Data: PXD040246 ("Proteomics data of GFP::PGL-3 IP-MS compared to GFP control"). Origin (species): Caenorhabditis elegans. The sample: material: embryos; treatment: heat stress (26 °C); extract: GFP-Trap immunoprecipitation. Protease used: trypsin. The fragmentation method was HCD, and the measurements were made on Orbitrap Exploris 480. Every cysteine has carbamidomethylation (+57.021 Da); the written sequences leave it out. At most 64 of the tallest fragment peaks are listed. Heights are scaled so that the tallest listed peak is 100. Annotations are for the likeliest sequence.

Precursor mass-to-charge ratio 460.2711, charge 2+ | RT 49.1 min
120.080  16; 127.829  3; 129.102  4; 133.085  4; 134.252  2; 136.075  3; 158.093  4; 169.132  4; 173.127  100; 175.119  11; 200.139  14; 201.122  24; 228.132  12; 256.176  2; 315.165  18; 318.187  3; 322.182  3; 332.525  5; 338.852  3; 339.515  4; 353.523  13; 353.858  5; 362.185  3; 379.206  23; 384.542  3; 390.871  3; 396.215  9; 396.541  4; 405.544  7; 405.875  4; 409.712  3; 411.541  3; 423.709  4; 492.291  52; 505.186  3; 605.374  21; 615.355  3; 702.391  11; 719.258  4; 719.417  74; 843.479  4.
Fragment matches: y1 +R 175.119, y2 +F 322.182, y3 +G 379.206, y4 +L 492.291, y5 +I 605.374, y6 +N 719.417, b2 +SL 201.122, b3 +N 315.165, y1-NH3 158.093, y3-NH3 362.185, y6-NH3 702.391, a2 173.127, int. LN-CO 200.139, int. LN 228.132, Imm-F 120.080
Top candidate: SLNILGFR
Estimated probability: 99%
Theoretical neutral mass: 918.5287 Da
Error: -1.1 ppm
Explained intensity: 78%
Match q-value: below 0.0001
Residues whose order the peaks leave open: S1-L2